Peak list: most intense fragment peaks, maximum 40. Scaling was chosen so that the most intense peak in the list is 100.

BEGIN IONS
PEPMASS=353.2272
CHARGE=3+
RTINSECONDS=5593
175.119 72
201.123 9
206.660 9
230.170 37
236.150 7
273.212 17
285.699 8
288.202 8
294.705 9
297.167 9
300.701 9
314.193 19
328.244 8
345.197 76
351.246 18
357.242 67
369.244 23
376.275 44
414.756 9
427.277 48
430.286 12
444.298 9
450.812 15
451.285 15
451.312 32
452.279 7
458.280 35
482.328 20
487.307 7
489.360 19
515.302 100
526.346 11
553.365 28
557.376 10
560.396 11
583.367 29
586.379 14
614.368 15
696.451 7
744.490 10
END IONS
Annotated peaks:
mz,ion
175.119,y1
444.298,y3
300.701,y5^2
357.242,y6^2
345.197,b1
458.280,b2
515.302,b3
614.368,b4
314.193,y2-17
427.277,y3-17
526.346,y4-17
583.367,y5-17
696.451,y6-17
430.286,a2
487.307,a3
586.379,a4
230.170,cleaved tag
Top hit: [TMT6plex]-DLGVIRR
Confidence: very likely
PTMs: a TMT 6/10/11-plex tag on the N-terminus
Molecular formula: C43[13C]4H85N14[15N]O12
Theoretical neutral mass: 1056.6607 Da
Precursor error: -0.8 ppm
Bonds covered: 5 of 6
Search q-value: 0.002
Source protein: LYR motif-containing protein 4 (LYRM4, Q9HD34)
Species: Homo sapiens
Measured neutral mass: 1056.660 Da
Order not fixed by the main ion series: I5-R6

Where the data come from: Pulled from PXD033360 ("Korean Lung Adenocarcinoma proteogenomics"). The specimen is from Homo sapiens. The sample: material: lung tissue; clinical group: never-smoker lung adenocarcinoma without EGFR or ALK alteration; extract: tryptic peptides, high-pH reversed-phase fraction, global proteome; fraction: 2. The proteins had been digested by trypsin. How were the spectra acquired? On Q Exactive, using HCD.